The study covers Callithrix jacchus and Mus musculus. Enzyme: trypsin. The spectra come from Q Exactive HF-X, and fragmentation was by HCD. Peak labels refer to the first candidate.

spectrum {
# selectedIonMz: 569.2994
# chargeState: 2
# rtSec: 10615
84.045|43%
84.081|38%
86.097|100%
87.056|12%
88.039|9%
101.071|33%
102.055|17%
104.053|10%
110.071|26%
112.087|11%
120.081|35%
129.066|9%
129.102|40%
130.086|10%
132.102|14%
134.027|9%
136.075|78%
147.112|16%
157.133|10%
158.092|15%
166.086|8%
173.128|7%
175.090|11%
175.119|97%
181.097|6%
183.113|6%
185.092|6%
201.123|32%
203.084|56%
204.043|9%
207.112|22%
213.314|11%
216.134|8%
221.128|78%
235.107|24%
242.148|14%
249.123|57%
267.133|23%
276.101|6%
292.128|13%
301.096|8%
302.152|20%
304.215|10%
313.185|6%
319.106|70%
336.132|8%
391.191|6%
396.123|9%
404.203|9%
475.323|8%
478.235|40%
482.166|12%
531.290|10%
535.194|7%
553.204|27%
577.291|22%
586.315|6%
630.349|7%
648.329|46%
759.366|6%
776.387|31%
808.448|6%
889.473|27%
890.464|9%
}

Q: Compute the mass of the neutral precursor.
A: 1136.584 Da, from (m/z − 1.00728) × 2.

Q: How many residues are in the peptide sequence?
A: It has 10 residues.

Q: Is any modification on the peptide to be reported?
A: No modification to report.

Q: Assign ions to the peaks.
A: 84.045 = imm. E-H2O; 86.097 = imm. L/I; 101.071 = imm. Q; 102.055 = imm. E; 112.087 = imm. R-NH3; 120.081 = imm. F; 158.092 = y1-NH3+; 175.119 = y1+; 221.128 = a2+; 249.123 = b2+; 313.185 = internal-LQA; 391.191 = y3+; 577.291 = y5+; 648.329 = y6+; 759.366 = y7-NH3+; 776.387 = y7+; 889.473 = y8+

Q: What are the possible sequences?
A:
1) TFLQAVSSER (high, 99%)

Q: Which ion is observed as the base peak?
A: Assignment for m/z 86.097: imm. L/I, i.e. the immonium ion of leucine or isoleucine.

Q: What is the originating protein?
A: Large ribosomal subunit protein mL53 (MRPL53, U3DEW5, Callithrix jacchus), residues 32 to 41.

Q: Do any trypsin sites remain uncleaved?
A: Zero.